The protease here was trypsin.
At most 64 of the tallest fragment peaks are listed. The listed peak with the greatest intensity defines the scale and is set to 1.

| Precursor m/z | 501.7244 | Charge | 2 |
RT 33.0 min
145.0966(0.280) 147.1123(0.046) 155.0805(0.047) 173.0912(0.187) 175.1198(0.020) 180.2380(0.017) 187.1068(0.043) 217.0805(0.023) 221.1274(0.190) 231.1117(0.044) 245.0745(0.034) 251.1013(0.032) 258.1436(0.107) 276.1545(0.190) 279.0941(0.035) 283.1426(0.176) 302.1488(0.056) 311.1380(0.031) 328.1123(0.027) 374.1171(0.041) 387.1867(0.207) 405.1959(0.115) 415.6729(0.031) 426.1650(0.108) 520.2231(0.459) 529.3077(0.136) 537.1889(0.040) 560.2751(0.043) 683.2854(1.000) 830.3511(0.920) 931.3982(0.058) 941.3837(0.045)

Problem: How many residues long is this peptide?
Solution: Length: 8 residues.

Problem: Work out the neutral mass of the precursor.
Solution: With 1.00728 as the proton mass, (m/z − 1.00728) × 2 = 1001.434 Da.

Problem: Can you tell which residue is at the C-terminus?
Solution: K, lysine.

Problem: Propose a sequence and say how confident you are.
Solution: ATFYDEEK
P(correct): 99%

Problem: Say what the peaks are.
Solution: a(2) = 145.0966 | y(1) = 147.1123 | b(2)-H2O = 155.0805 | b(2) = 173.0912 | DE-CO internal = 217.0805 | DE internal = 245.0745 | YD-CO internal = 251.1013 | y(2)-H2O = 258.1436 | y(2) = 276.1545 | YD internal = 279.0941 | FY-CO internal = 283.1426 | b(3)-H2O = 302.1488 | FY internal = 311.1380 | DEE internal = 374.1171 | y(3)-H2O = 387.1867 | y(3) = 405.1959 | FYD internal = 426.1650 | y(4) = 520.2231 | y(5) = 683.2854 | y(6) = 830.3511 | y(7) = 931.3982

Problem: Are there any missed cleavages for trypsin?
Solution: No, none.

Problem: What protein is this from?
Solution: DNA-damage-repair/toleration protein 111 (DRT111, P42698), residues 364 to 371; it is shared, with other genes numbering 2.

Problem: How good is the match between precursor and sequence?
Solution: Expected m/z 501.7244; deviation +0.1 ppm.